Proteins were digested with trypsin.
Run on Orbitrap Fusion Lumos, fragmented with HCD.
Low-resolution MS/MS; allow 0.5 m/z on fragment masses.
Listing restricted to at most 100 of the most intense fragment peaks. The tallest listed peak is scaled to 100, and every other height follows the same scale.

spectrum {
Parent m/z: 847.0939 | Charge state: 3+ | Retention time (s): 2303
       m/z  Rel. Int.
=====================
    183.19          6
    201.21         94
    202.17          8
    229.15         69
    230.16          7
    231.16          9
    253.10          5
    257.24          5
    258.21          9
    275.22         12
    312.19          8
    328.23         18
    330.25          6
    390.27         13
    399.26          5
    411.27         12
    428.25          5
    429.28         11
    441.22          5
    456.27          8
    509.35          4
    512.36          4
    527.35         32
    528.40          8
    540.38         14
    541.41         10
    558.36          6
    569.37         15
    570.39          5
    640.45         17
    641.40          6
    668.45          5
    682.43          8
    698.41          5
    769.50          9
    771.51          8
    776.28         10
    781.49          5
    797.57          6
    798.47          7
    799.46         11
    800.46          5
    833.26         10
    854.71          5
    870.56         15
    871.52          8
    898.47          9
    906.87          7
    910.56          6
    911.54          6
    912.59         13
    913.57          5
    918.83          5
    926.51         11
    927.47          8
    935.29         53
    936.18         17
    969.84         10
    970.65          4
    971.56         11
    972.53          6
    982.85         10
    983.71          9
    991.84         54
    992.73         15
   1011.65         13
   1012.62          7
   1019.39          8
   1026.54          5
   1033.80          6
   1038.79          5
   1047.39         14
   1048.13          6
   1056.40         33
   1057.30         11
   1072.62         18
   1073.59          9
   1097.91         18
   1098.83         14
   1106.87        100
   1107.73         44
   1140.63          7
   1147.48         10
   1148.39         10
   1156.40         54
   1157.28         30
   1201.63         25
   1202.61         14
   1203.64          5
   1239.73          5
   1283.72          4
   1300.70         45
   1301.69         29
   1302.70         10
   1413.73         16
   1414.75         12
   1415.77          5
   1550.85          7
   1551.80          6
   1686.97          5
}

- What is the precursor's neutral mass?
  Multiplying (m/z − 1.00728) by 3 gives a neutral mass of 2538.260 Da.

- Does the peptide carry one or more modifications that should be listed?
  No, none to report.

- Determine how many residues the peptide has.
  The peptide is 22 residues long.

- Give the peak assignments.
  y2+ = 275.22, y3+ = 390.27, y4+ = 527.35, y5+ = 640.45, y6+ = 769.50, y7+ = 870.56, y8+ = 971.56, y9+ = 1072.62, y10+ = 1201.63, y11+ = 1300.70, y12+ = 1413.73, y14++ = 833.26, y16++ = 935.29, y17++ = 991.84, y18++ = 1056.40, y19++ = 1106.87, y20++ = 1156.40, b2+ = 229.15, b3+ = 328.23, b4+ = 429.28, b5+ = 558.36, b11+ = 1239.73, y2-H2O+ = 257.24, y2-NH3+ = 258.21, y4-H2O+ = 509.35, b4-H2O+ = 411.27, b5-H2O+ = 540.38, a2+ = 201.21, y13++ or b14-H2O++ = 776.28, y4+ iso1 = 528.40, y5+ iso1 = 641.40, y7+ iso1 = 871.52, y9+ iso1 = 1073.59, y10+ iso1 = 1202.61, y11+ iso1 = 1301.69, y12+ iso1 = 1414.75

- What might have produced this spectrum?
  DIVTELGFNHIVETTTEIHDQK (99%)

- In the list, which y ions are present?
  y2, y3, y4, y5, y6, y7, y8, y9, y10, y11, y12, y14, y16, y17, y18, y19 and y20.

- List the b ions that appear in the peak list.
  b2, b3, b4, b5 and b11.